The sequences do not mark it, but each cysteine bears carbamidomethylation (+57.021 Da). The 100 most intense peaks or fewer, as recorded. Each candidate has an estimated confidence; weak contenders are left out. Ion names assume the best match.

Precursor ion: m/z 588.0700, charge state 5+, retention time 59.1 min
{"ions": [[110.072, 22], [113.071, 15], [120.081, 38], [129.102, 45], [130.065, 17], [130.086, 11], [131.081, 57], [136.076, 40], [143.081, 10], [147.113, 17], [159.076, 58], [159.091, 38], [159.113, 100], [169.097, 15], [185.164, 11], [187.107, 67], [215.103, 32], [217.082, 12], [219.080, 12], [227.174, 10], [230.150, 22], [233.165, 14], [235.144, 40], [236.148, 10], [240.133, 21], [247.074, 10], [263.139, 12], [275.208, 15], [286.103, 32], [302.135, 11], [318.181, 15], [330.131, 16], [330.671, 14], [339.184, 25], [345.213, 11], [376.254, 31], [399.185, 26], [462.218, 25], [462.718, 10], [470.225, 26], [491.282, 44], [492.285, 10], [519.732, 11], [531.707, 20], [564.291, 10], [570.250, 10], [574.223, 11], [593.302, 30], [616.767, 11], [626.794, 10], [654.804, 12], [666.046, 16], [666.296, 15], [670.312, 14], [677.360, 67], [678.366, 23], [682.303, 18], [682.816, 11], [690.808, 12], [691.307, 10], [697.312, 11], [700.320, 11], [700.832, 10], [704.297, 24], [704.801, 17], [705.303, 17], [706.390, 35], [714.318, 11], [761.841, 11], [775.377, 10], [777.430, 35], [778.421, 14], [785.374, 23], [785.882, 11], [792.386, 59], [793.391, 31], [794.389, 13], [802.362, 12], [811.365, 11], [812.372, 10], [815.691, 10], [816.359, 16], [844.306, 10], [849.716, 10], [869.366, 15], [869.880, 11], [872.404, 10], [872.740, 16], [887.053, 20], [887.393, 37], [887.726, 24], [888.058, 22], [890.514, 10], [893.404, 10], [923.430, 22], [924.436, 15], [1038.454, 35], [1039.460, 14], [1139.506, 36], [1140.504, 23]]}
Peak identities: 147.113: y1, 275.208: y2, 376.254: y3, 491.282: y4, 677.360: y5, 339.184: y5²⁺, 792.386: y6, 923.430: y7, 462.218: y7²⁺, 1038.454: y8, 519.732: y8²⁺, 1139.506: y9, 570.250: y9²⁺, 626.794: y10²⁺, 700.320: y11²⁺, 785.374: y13²⁺, 159.076: b2, 129.102: y1-H2O, 130.086: y1-NH3, 330.671: y5-NH3²⁺, 240.133: b3-H2O, 131.081: a2, 230.150: a3, 302.135: internal-SVD, 318.181: internal-GLF, 330.131: internal-DVD, 110.072: imm H, 120.081: imm F, 159.091: imm W, 462.718: y7²⁺ isotope, 492.285: y4 isotope, 678.366: y5 isotope, 785.882: y13²⁺ isotope, 793.391: y6 isotope, 794.389: y6 2nd isotope, 924.436: y7 isotope, 1039.460: y8 isotope, 1140.504: y9 isotope
What it could be:
1. ASVDVDMHM[+15.9949]DLHGLFITDMDWDTKK [50%]
2. ASVDVDM[+15.9949]HMDLHGLFITDMDWDTKK [45%]
Taxon: Homo sapiens
Measured neutral mass: 2935.314 Da

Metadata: The sample was obtained from Homo sapiens. The sample was digested using trypsin. These are HCD spectra.